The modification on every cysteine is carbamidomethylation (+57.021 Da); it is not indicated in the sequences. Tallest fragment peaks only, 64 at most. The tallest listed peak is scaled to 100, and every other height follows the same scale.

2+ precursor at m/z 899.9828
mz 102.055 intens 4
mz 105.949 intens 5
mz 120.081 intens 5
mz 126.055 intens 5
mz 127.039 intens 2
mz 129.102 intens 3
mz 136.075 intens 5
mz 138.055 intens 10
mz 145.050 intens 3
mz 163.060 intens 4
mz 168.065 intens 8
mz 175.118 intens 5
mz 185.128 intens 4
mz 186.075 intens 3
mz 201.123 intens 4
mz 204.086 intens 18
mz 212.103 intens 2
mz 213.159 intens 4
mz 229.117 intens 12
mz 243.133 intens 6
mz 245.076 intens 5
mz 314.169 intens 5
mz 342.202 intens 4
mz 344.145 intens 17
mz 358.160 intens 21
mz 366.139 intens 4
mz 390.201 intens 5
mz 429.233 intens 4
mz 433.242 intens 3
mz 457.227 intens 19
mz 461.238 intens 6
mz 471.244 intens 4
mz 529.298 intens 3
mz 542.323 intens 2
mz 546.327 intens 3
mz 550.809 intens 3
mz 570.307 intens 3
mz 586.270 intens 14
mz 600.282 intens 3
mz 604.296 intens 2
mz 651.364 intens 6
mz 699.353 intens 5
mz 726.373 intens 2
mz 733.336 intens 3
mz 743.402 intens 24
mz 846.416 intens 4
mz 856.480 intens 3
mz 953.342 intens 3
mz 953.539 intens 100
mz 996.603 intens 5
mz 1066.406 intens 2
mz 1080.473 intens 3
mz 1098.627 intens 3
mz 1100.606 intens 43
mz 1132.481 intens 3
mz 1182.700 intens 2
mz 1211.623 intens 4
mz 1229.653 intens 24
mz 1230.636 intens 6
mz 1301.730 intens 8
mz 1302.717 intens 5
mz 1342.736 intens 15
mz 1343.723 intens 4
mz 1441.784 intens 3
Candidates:
- IDEVLEFPIPTLQER (high, 99%)
PTMs: none
Theoretical neutral mass: 1797.9513 Da
Error: -0.1 ppm
Matched intensity: 66%
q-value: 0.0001
Precursor neutral mass: 1797.951 Da
Marked peaks: immonium E (102.06) | immonium F (120.08) | y1 (175.12) | a2 (201.12) | internal VL (213.16) | b2 (229.12) | internal LE (243.13) | internal DE (245.08) | internal EVL (342.20) | internal DEV (344.15) | b3 (358.16) | internal LEF (390.20) | a4 (429.23) | b4 (457.23) | internal EVLE (471.24) | y9^2+ (550.81) | b5 (570.31) | b6 (699.35) | y6-17 (726.37) | y6 (743.40) | b7 (846.42) | y7 (856.48) | y8 (953.54) | y9 (1100.61) | y10 (1229.65) | y11 (1342.74)

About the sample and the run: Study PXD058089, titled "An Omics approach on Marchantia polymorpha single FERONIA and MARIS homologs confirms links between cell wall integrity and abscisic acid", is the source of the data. Derived from Marchantia polymorpha. Sample details: run type: fraction series; material: thallus with rhizoids; pooled conditions: Tak-1, Tak-2, Mpfer-1, Mpmri-1; extract: strong cation exchange fractionation; fraction: SCX fraction 6. Proteolysis: trypsin. Fragmentation: HCD; instrument: Q Exactive Plus.